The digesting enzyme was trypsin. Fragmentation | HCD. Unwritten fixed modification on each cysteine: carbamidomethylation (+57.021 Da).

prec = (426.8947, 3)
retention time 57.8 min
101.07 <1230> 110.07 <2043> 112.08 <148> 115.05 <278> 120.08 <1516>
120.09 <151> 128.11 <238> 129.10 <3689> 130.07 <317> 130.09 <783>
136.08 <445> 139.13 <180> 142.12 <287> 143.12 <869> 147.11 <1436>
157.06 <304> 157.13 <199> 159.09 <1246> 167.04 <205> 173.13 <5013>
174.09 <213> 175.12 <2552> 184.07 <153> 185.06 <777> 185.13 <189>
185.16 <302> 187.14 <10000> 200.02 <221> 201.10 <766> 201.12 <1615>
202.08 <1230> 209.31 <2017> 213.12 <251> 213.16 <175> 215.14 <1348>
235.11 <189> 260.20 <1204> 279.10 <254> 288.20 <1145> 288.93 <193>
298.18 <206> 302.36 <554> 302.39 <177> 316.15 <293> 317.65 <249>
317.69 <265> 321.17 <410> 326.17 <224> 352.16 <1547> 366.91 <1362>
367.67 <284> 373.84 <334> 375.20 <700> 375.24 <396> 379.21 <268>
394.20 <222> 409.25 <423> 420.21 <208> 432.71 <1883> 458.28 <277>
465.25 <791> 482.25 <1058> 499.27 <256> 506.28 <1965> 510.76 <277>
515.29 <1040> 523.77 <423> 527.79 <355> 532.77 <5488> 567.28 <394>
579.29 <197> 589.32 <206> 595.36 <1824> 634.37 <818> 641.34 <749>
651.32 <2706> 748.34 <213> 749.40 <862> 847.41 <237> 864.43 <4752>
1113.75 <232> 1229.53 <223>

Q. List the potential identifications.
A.
1. TITVDDKMSLR [secure, 99%]

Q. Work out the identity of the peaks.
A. 175.12 y1 | 288.20 y2 | 375.24 y3 | 506.28 y4 | 634.37 y5 | 317.69 y5++ | 749.40 y6 | 375.20 y6++ | 864.43 y7 | 432.71 y7++ | 482.25 y8++ | 532.77 y9++ | 589.32 y10++ | 215.14 b2 | 847.41 y7-NH3 | 523.77 y9-H2O++ | 298.18 b3-H2O | 187.14 a2 | 173.13 internal TV-CO | 201.12 internal TV